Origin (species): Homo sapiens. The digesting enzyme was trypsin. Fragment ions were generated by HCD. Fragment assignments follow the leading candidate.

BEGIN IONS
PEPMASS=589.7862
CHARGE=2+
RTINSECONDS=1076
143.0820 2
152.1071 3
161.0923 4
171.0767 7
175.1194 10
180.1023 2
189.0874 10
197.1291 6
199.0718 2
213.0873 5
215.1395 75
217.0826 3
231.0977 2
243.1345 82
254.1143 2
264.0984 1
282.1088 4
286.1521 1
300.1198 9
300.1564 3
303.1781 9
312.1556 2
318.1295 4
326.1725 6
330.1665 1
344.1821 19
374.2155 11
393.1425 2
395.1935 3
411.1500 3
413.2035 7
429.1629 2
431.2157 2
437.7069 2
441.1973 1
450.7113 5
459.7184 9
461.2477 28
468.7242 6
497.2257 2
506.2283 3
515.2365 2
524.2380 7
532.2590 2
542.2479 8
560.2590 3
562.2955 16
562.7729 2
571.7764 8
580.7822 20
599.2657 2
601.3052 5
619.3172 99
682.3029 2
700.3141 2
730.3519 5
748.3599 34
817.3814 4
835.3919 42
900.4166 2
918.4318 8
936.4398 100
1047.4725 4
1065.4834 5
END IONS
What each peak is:
  161.09 internal TS-CO
  171.08 internal TS-H2O
  175.12 y1
  189.09 internal TS
  199.07 internal SE-H2O
  213.09 internal ET-H2O
  215.14 a2
  217.08 internal SE
  231.10 internal ET
  243.13 b2
  286.15 y2-NH3
  300.12 internal ETS-H2O
  303.18 y2
  318.13 internal ETS
  326.17 b3-H2O
  344.18 b3
  374.22 y3
  413.20 b4-H2O
  431.22 b4
  459.72 y9-H2O²⁺
  461.25 y4
  468.72 y9²⁺
  524.24 y10-H2O²⁺
  532.26 a5
  542.25 b5-H2O
  560.26 b5
  562.30 y5
  580.78 p-H2O²⁺
  599.27 b6-H2O
  601.31 y6-H2O
  619.32 y6
  700.31 b7-H2O
  730.35 y7-H2O
  748.36 y7
  817.38 y8-H2O
  835.39 y8
  918.43 y9-H2O
  936.44 y9
  1047.47 y10-H2O
  1065.48 y10
Candidate: LETSEGTSAQR
Conf.: high
PTMs: none; Formula: C46H79N15O21; Monoisotopic mass: 1177.5575 Da; Matched intensity: 92%; Bond coverage: 10 of 10; Neutral mass: 1177.558 Da; Residues the ladder does not order: none